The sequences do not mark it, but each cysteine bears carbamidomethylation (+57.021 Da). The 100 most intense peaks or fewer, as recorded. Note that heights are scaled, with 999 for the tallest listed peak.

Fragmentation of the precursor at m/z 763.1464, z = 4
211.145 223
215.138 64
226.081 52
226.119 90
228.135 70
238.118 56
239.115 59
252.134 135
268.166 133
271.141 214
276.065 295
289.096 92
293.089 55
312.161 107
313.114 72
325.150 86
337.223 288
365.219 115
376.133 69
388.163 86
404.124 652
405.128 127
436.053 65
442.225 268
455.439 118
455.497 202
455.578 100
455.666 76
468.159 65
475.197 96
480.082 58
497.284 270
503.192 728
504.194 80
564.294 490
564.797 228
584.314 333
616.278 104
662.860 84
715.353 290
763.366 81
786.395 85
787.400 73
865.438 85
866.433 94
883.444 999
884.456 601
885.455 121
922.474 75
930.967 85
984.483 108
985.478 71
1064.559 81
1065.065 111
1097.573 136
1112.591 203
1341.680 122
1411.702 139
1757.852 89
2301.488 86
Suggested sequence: DCQVIPLPPGLPLTHAQDLTPAMSPAGPR (confidence 90%)
Modified residues: only the fixed ones | Theoretical neutral mass: 3048.5525 Da | Precursor mass error: +1.3 ppm | Protein's organism: Homo sapiens | Neutral mass: 3048.556 Da
Labelled peaks: 211.15 int IP | 215.14 int LT | 226.12 int PAG | 228.14 int QV | 239.12 int TH | 252.13 int PPG | 268.17 int PGL | 276.07 b2 | 289.10 int CQ | 365.22 int LPPG | 376.13 a3 | 388.16 int CQV | 404.12 b3 | 405.13 b3 13C | 442.23 y9^2+ | 475.20 a4 | 497.28 y5 | 503.19 b4 | 504.19 b4 13C | 584.31 y6 | 616.28 b5 | 715.35 y7 | 786.40 y8 | 787.40 y8 13C | 865.44 y9-H2O | 883.44 y9 | 984.48 y10 | 985.48 y10 13C | 1097.57 y11 | 1112.59 y22^2+ | 1411.70 y14

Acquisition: The biological source of the sample is Homo sapiens. Conditions of this sample: health: Merkel cell carcinoma; material: extracellular vesicles (exosomes) from cell culture; strain: MCC26. The peptides come from proteins digested with trypsin. The peptide ions were fragmented by HCD.